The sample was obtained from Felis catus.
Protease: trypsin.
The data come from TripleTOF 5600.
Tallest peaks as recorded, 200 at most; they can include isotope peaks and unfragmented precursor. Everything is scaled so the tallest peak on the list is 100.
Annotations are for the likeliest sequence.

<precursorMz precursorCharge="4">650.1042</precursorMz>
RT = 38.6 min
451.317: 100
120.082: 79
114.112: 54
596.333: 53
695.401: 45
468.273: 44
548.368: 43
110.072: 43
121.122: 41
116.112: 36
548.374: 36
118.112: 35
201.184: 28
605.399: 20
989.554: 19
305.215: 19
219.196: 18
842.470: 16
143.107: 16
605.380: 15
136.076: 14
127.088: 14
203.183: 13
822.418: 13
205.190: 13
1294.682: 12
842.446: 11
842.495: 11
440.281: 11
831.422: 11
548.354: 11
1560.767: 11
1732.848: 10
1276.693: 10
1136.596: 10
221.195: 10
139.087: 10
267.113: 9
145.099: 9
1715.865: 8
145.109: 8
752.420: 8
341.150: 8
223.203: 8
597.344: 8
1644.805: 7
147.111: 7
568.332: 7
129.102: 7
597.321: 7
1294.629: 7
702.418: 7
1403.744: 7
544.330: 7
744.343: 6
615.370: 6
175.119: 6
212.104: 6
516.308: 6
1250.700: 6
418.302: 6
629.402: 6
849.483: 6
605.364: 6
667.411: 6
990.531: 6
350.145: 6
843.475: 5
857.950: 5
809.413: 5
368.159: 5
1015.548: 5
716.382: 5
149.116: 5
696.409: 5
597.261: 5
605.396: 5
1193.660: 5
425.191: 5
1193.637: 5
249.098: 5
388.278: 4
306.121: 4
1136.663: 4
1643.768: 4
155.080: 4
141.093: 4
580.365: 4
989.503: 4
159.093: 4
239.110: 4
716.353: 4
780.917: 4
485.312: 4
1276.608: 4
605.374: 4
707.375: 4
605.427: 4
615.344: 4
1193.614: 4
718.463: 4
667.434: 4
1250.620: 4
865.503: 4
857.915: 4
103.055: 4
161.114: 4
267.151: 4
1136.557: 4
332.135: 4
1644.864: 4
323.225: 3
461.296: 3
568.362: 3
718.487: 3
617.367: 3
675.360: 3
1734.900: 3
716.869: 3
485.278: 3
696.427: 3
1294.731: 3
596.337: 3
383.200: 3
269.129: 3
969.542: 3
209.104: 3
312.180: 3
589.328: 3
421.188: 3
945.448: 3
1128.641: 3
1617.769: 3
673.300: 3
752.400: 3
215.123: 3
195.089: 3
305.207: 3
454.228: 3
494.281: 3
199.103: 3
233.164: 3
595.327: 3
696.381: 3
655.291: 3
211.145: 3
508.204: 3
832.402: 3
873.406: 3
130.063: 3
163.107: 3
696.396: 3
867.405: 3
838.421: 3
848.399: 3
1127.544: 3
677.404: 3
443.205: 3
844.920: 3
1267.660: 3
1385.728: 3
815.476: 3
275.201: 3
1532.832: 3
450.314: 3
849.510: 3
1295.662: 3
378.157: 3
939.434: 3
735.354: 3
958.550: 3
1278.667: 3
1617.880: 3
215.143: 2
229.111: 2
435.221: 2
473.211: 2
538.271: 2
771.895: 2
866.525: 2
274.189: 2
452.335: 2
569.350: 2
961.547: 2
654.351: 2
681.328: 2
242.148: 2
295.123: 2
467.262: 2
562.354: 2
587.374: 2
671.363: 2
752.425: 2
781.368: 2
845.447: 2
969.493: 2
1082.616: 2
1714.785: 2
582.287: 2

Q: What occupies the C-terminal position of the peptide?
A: Lysine, symbol K.

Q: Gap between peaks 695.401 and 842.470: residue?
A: The peaks are 147.069 apart, matching phenylalanine (F) with residue mass 147.068.

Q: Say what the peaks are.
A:
451.317  y1
548.368  y2
605.396  y3
718.463  y4
468.273  b1
596.333  b2
695.401  b3
842.470  b4
989.554  b5
1136.596  b6
1193.637  b7
1294.682  b8
716.382  b9²⁺
1560.767  b10
831.422  b11²⁺
1732.848  b12
707.375  b9-H2O²⁺
771.895  b10-H2O²⁺
1644.805  b11-NH3
822.418  b11-H2O²⁺
1715.865  b12-NH3
857.915  b12-H2O²⁺
440.281  a1
568.332  a2
667.411  a3
961.547  a5
127.088  int(GP-CO)
155.080  int(GP)
443.205  int(FGTH)
110.072  Imm-H
136.076  Imm-Y
305.215  whole tag
114.112  reporter
116.112  reporter
118.112  reporter
121.122  reporter
696.409  b3 iso1
843.475  b4 iso1

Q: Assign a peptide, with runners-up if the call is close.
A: (+304.21)-YQVFFFGTHETAFLGPK(+304.21) (99%)

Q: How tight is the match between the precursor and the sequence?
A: By calculation the m/z is 650.1058, which means an error of -2.4 ppm.